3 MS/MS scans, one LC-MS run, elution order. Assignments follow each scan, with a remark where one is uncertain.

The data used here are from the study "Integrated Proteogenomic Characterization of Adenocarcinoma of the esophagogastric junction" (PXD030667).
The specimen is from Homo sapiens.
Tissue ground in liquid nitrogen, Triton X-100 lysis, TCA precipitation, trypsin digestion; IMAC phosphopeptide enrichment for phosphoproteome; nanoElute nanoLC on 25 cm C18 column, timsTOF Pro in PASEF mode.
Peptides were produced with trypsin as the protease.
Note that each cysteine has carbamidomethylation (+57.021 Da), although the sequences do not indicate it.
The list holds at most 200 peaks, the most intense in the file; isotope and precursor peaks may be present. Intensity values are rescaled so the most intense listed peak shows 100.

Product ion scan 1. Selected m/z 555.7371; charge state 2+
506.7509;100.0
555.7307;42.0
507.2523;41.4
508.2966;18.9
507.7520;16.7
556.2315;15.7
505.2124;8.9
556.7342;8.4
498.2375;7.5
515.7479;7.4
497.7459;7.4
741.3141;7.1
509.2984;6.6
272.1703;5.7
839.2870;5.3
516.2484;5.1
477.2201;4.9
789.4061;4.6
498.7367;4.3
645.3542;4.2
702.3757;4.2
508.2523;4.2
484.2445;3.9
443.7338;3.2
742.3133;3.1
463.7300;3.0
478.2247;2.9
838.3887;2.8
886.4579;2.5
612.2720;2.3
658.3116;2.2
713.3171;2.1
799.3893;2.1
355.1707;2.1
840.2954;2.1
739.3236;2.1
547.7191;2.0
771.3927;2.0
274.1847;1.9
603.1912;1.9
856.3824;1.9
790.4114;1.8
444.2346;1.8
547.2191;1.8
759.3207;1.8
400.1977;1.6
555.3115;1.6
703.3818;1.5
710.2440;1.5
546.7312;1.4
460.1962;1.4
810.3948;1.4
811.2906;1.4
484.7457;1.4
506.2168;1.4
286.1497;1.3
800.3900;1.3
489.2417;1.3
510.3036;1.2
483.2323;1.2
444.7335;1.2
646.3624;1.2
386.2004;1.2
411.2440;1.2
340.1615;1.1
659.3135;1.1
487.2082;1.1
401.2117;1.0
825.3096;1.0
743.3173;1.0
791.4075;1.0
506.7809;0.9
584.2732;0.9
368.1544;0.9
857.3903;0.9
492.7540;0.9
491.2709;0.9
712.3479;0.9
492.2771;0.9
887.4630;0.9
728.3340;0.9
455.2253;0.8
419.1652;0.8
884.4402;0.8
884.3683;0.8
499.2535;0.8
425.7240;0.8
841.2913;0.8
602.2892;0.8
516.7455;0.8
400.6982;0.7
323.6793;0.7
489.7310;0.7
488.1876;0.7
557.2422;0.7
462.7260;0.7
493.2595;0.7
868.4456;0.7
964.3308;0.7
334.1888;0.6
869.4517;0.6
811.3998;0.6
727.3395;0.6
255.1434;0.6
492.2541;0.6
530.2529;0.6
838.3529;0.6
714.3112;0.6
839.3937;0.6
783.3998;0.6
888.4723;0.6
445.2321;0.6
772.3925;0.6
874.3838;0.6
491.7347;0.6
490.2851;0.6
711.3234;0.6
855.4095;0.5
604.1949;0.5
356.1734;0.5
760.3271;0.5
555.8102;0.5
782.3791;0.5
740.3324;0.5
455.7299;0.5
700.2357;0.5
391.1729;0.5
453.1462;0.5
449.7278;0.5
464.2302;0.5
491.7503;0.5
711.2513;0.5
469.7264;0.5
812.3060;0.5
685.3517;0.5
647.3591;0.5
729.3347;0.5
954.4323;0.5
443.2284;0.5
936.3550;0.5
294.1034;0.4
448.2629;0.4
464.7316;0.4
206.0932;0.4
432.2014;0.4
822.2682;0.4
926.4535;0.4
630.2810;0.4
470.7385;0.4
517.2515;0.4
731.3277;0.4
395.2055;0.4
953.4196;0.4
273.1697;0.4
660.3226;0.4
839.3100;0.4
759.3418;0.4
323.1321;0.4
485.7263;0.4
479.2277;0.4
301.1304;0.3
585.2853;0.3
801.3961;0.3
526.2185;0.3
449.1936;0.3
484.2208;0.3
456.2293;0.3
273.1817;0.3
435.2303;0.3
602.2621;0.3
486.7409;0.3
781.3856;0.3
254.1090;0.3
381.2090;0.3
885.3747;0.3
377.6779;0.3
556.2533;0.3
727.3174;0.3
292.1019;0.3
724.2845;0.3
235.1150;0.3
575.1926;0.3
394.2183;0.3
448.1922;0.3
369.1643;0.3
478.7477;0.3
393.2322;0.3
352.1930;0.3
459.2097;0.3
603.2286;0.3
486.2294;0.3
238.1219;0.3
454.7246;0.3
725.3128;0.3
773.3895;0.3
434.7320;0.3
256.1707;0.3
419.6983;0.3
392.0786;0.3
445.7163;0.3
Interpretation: RES(+79.97)QEEPR - 99%
Mods: phosphorylation on S3
Chemical formula: C40H68N15O20P
Residues the ladder does not order: R1-E2, P7-R8
Peak labels:
mz,ion
555.7307,precursor++
556.2315,precursor++ M+1
556.7342,precursor++ M+2
741.3141,b6-H3PO4
272.1703,y2
839.2870,b6
742.3133,b6-H3PO4 M+1
612.2720,b5-H3PO4
658.3116,y5
355.1707,b3-H3PO4
840.2954,b6 M+1
547.7191,precursor-NH3++ M+1
856.3824,y7-H3PO4
547.2191,precursor-NH3++
710.2440,b5
811.2906,a6
286.1497,b2
483.2323,b4-H3PO4
659.3135,y5 M+1
401.2117,y3
825.3096,y6
743.3173,b6-H3PO4 M+2
857.3903,y7-H3PO4 M+1
841.2913,b6 M+2
727.3395,y6-H3PO4
255.1434,y2-NH3
530.2529,y4
356.1734,b3-H3PO4 M+1
453.1462,b3
711.2513,b5 M+1
822.2682,b6-NH3
660.3226,y5 M+2

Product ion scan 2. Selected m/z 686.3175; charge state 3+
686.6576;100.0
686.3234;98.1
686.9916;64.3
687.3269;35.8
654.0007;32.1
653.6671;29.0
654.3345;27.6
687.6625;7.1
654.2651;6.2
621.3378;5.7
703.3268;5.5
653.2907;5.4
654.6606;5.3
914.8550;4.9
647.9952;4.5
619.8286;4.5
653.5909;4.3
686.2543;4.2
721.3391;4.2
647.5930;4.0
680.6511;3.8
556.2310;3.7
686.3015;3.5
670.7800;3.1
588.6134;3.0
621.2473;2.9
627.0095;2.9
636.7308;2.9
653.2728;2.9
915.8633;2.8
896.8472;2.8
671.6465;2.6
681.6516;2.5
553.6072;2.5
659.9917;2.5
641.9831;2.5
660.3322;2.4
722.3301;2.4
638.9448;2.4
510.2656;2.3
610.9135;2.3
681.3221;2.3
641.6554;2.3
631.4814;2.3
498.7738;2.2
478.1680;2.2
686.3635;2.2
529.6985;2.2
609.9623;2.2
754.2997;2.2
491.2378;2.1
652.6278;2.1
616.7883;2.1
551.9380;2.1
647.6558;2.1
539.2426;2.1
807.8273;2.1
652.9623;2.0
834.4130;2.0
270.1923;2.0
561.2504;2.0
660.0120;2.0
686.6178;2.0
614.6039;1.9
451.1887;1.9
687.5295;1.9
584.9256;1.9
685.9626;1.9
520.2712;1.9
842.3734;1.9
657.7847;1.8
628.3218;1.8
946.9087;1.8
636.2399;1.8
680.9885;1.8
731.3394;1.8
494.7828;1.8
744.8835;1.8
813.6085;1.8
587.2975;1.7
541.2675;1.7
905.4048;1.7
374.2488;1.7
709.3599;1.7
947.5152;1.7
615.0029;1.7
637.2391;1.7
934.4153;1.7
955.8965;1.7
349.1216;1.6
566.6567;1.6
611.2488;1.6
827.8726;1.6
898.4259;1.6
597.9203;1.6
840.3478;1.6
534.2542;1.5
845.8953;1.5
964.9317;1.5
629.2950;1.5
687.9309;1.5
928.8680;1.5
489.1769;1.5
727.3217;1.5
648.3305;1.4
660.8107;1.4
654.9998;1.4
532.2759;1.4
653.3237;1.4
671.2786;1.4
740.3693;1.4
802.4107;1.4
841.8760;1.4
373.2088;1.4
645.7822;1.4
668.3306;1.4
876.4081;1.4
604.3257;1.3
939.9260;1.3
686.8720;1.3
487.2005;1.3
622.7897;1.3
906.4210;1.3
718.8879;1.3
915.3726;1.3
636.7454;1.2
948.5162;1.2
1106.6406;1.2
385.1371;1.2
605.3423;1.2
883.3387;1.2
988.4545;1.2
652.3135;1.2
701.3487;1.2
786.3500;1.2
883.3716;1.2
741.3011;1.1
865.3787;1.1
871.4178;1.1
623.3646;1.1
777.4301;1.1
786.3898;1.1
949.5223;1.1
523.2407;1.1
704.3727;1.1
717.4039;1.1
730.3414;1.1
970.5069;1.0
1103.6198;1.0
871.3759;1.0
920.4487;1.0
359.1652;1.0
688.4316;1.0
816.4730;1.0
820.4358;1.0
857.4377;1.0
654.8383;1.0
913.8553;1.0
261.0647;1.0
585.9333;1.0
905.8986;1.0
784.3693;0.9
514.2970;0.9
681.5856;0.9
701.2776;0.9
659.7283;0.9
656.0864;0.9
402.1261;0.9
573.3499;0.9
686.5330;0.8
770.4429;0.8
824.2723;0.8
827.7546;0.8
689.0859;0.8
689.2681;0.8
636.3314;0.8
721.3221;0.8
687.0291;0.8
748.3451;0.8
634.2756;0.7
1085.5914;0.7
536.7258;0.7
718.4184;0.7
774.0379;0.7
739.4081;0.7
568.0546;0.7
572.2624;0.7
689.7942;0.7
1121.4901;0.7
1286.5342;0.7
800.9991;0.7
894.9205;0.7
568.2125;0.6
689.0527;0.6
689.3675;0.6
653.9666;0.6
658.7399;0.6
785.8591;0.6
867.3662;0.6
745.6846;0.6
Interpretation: RIS(+79.97)SKS(+79.97)PGHMVILDQTK - 55% / RISS(+79.97)KS(+79.97)PGHMVILDQTK - 40%
The fragments leave the site open.
Peak labels under the best match:
mz,ion
686.3234,precursor+++
654.0007,precursor-H3PO4+++ M+1
653.6671,precursor-H3PO4+++
654.3345,precursor-H3PO4+++ M+2
703.3268,y12++
619.8286,y11++
721.3391,b6-H3PO4
680.6511,precursor-NH3+++
670.7800,b11++
621.2473,b10++
681.6516,precursor-NH3+++ M+3
681.3221,precursor-NH3+++ M+2
491.2378,y4
270.1923,b2
680.9885,precursor-NH3+++ M+1
587.2975,y5-NH3
905.4048,b15++
947.5152,y8
727.3217,b12++
671.2786,b11++ M+1
604.3257,y5
487.2005,b8++
948.5162,y8 M+1
652.3135,b5
949.5223,y8 M+2
717.4039,y6
816.4730,y7
905.8986,b15++ M+1
572.2624,b10-H3PO4++

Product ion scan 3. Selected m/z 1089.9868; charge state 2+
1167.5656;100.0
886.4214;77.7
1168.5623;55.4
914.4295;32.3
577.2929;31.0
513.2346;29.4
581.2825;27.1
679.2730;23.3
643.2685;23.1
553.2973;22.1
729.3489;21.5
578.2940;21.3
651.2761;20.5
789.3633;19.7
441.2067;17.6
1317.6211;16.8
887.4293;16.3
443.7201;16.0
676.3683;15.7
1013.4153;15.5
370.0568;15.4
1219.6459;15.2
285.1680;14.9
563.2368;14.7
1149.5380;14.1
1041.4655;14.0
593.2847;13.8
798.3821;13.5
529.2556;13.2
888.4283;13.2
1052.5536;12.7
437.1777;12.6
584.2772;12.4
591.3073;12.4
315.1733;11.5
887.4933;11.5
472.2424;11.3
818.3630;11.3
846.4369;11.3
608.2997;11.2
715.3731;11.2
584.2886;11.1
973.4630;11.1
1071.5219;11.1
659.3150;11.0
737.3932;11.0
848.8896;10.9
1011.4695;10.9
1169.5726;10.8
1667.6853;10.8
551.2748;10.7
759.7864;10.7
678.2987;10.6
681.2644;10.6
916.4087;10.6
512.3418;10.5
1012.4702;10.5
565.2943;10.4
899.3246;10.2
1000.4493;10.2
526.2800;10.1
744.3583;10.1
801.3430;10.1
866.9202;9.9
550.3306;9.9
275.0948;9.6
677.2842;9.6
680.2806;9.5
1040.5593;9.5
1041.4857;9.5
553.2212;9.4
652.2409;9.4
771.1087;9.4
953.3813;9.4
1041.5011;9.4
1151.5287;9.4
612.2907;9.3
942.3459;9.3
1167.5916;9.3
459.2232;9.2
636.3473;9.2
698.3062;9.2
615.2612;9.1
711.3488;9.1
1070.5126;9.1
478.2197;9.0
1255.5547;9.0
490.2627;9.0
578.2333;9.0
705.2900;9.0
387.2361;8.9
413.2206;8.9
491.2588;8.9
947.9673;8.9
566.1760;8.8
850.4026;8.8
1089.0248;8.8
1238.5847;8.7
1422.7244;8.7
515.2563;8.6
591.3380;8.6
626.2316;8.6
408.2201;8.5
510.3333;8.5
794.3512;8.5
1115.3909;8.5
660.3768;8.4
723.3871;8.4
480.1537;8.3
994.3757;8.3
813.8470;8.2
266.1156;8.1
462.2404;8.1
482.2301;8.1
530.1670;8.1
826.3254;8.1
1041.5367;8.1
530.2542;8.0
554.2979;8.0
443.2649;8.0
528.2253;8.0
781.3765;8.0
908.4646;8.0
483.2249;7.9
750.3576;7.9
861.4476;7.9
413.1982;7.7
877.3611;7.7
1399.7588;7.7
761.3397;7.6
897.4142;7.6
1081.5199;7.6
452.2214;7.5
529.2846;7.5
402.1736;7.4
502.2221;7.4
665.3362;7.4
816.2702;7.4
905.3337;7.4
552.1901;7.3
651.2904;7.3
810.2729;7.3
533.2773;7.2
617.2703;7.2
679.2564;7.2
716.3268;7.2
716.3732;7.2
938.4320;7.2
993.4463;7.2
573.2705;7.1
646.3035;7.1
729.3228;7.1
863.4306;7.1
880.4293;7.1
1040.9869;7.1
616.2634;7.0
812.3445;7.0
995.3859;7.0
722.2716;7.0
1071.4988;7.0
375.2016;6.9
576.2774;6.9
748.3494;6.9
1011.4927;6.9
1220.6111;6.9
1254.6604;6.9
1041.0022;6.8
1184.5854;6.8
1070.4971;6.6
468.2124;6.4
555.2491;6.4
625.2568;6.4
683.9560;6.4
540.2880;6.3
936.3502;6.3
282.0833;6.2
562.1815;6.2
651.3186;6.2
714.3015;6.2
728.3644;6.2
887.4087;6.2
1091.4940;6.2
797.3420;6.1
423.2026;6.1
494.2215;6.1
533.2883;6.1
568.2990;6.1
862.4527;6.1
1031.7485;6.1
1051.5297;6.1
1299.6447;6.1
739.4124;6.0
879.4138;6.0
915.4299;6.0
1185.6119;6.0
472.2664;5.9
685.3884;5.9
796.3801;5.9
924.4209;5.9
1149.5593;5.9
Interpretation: LSDS(+79.97)PVFDAPPSPPDSLSDR - 80% / LS(+79.97)DSPVFDAPPSPPDSLSDR - 10%
The fragments leave the site open.
Peak labels under the best match:
mz,ion
1167.5656,y11
886.4214,y8
1168.5623,y11 M+1
914.4295,b9-H3PO4
577.2929,y5
581.2825,b6-H3PO4
679.2730,b6
578.2940,y5 M+1
651.2761,a6
789.3633,y7
887.4293,y8 M+1
1149.5380,y11-H2O
888.4283,y8 M+2
472.2424,y4-H2O
584.2886,y11++
973.4630,y9
1071.5219,y10 M+1
1011.4695,b10-H3PO4
1169.5726,y11 M+2
1012.4702,b10-H3PO4 M+1
680.2806,b6 M+1
1041.5011,precursor-H3PO4++ M+1
459.2232,int. PVFD
615.2612,int. PDSLSD
1070.5126,y10
490.2627,y4
1238.5847,y12
994.3757,b9-H2O
482.2301,b5-H3PO4
826.3254,b7
616.2634,int. PDSLSD M+1
995.3859,b9-H2O M+1
1220.6111,y12-H2O
1041.0022,precursor-H3PO4++
562.1815,b5-H2O
728.3644,b7-H3PO4
494.2215,int. PSPPD
915.4299,b9-H3PO4 M+1